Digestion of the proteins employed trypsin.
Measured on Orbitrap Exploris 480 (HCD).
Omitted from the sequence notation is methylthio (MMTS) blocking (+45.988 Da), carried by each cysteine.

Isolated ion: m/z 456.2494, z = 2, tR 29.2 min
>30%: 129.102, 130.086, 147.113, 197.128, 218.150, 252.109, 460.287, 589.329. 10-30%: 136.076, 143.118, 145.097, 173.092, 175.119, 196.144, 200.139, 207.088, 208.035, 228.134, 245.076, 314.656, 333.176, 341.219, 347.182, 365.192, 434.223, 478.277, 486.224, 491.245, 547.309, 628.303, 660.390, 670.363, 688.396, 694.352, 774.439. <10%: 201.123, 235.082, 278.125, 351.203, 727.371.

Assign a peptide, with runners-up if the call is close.
  HNLLTDAK (0.99)

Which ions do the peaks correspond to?
y1-H2O: 129.102
y1-NH3: 130.086
y1: 147.113
y2-H2O: 200.139
y2-NH3: 201.123
y2: 218.150
int. NL: 228.134
b2-NH3: 235.082
b2: 252.109
y3: 333.176
int. NLL: 341.219
b3-H2O: 347.182
b3: 365.192
y4: 434.223
b4: 478.277
y5: 547.309
y6: 660.390
b6: 694.352
y7: 774.439

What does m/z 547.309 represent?
m/z 547.309 is labelled y5, which refers to the last 5 residues (LTDAK), charge 1+.

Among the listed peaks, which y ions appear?
y1, y2, y3, y4, y5, y6 and y7.

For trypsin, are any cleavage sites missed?
Count: 0.